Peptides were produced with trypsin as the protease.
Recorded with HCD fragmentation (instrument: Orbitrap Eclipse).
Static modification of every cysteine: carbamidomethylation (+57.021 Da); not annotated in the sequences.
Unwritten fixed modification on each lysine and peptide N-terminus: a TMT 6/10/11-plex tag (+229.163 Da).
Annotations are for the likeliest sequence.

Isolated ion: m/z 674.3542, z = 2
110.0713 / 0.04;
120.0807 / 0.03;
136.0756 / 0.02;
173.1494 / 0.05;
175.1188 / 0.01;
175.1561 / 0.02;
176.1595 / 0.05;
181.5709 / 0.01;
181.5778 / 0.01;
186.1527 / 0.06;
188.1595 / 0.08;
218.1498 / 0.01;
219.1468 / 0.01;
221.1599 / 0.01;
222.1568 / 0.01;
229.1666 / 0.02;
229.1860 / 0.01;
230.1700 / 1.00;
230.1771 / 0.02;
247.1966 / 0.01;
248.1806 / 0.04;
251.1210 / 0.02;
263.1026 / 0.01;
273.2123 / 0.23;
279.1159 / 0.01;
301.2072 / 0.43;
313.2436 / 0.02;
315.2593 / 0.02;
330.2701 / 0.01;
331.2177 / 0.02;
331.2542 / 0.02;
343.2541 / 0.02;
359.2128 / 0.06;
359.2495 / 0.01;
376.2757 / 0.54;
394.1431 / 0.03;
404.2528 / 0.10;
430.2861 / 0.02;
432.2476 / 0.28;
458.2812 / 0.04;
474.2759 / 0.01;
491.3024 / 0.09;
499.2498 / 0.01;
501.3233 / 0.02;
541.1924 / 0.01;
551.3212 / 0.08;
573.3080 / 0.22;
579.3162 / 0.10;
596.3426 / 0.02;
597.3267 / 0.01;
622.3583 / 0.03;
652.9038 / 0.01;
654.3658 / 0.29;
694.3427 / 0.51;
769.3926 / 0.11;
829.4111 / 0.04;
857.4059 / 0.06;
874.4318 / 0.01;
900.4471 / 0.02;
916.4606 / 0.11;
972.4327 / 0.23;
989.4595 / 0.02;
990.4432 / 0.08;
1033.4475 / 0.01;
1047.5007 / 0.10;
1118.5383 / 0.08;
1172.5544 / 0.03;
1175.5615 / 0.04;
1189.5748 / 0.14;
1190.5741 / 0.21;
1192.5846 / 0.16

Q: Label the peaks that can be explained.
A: 376.2757 y1 +K; 491.3024 y2 +D; 654.3658 y3 +Y; 769.3926 y4 +D; 916.4606 y5 +F; 1047.5007 y6 +M; 301.2072 b1 +A; 432.2476 b2 +M; 579.3162 b3 +F; 694.3427 b4 +D; 857.4059 b5 +Y; 972.4327 b6 +D; 359.2495 y1-NH3; 474.2759 y2-NH3; 273.2123 a1; 404.2528 a2; 551.3212 a3; 829.4111 a5; 251.1210 int MF-CO; 263.1026 int FD; 279.1159 int MF; 394.1431 int MFD; 541.1924 int FDYD; 120.0807 imm F; 136.0756 imm Y; 230.1700 cleaved tag

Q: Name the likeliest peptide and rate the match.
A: AMFDYDK
Assignment confidence: firm
Could also be: none

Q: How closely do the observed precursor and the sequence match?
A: -0.6 ppm, based on a calculated m/z of 674.3546.

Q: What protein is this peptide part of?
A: Disks large homolog 2 (Dlg2, Q91XM9), residues 543 to 549.